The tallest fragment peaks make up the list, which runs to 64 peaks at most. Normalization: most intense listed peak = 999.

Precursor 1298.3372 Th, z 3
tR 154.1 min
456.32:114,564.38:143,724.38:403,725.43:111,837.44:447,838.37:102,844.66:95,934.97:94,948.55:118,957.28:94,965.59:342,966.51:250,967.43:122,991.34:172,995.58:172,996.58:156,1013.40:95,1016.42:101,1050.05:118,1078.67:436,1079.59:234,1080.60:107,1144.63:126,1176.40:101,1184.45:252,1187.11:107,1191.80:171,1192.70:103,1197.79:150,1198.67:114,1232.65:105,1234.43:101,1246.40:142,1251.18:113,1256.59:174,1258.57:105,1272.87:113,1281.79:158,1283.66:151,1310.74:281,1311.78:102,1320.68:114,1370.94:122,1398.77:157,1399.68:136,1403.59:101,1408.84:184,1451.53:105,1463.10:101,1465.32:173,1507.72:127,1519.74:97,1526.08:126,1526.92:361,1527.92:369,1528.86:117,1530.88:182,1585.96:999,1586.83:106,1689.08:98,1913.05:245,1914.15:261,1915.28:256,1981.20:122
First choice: (tmt)-IIPTDIISDLSEC(cam)LINQEC(cam)EEILQIC(cam)STK(tmt) (confident, 99%)
PTMs: a TMT 6/10/11-plex tag on the N-terminus, carbamidomethylation on C13, carbamidomethylation on C19, carbamidomethylation on C26 and a TMT 6/10/11-plex tag on K29
Chemical formula: C161[13C]8H284N38[15N]2O57S3
Monoisotopic mass: 3891.9925 Da
Precursor error: -0.7 ppm
Share of listed intensity explained: 50%
Bonds covered: 13 of 28
Organism: Homo sapiens
Order taken from the database: I1-I2, P3-I7, S8-D9, S11-E12, C13-I15, N16-E20, S27-K29
Ions assigned: 564.38 [y3], 724.38 [y4], 837.44 [y5], 965.59 [y6], 1078.67 [y7], 1191.80 [y8], 1320.68 [y9], 991.34 [y14 2+], 1184.45 [y17 2+], 456.32 [b2], 995.58 [b7], 1197.79 [b9], 1310.74 [b10], 1526.92 [b12], 1913.05 [b15], 957.28 [b15 2+], 1519.74 [b24-H2O 2+], 725.43 [y4 13C], 838.37 [y5 13C], 966.51 [y6 13C], 1079.59 [y7 13C], 1192.70 [y8 13C], 1198.67 [b9 13C], 1311.78 [b10 13C], 1527.92 [b12 13C], 1914.15 [b15 13C]

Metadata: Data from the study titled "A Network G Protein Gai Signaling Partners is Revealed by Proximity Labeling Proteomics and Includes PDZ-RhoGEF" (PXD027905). The material is from Homo sapiens. Digestion protease: trypsin. Spectra from Orbitrap Fusion, fragmentation method CID. Fragment tolerance: 0.5 m/z.